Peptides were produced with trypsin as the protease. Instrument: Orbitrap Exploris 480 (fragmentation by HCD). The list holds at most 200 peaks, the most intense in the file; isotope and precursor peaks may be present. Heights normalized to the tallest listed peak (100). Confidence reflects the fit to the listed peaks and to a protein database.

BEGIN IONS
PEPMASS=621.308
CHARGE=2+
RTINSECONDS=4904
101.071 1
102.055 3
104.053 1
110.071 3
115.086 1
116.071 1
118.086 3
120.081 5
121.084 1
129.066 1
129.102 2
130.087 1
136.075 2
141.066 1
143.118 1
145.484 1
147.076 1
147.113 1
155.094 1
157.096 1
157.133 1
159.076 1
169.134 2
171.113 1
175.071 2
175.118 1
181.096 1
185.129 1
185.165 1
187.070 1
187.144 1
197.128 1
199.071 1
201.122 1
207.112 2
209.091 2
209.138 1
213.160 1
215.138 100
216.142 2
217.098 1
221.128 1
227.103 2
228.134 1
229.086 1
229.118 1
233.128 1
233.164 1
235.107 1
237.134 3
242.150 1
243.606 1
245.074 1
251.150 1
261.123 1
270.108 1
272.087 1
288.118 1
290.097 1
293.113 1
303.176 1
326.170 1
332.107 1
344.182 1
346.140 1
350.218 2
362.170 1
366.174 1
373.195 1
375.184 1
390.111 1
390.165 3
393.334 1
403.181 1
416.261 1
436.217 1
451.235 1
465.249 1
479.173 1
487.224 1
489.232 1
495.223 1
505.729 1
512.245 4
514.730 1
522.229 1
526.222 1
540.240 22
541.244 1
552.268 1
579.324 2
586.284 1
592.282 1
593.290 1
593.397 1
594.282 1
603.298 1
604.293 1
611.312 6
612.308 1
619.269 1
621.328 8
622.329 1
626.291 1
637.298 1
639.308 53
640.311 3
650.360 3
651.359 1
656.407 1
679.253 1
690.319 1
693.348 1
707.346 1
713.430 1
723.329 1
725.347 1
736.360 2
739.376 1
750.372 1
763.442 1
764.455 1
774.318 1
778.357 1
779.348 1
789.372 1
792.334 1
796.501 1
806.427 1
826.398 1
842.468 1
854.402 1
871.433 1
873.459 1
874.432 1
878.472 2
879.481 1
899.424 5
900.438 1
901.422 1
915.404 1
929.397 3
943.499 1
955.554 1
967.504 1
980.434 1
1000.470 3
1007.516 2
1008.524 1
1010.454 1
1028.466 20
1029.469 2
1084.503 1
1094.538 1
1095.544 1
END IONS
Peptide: FSEDLAYLQR
P(correct): 0.90
PTMs: none
Molecular formula: C56H84N14O18
Bonds covered: 9 of 9
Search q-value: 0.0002
Neutral mass: 1240.601 Da
Residues whose order the peaks leave open: none
Interpreted peaks: 101.071: immonium Q | 102.055: immonium E | 120.081: immonium F | 121.084: immonium F isotope | 136.075: immonium Y | 175.118: y1 | 207.112: a2 | 217.098: b2-H2O | 235.107: b2 | 303.176: y2 | 346.140: b3-H2O | 416.261: y3 | 479.173: b4 | 579.324: y4 | 612.308: precursor-H2O^2+ | 650.360: y5 | 651.359: y5 isotope | 763.442: y6 | 878.472: y7 | 879.481: y7 isotope | 1007.516: y8 | 1008.524: y8 isotope | 1094.538: y9 | 1095.544: y9 isotope
Further peaks fit a co-eluting peptide: SSDIHVPYEPV (2+, m/z 621.80): 118.086: y1 | 175.071: b2 | 215.138: y2 | 290.097: b3 | 344.182: y3 | 403.181: b4 | 540.240: b5 | 604.293: y5 | 639.308: b6 | 736.360: b7 | 899.424: b8 | 1028.466: b9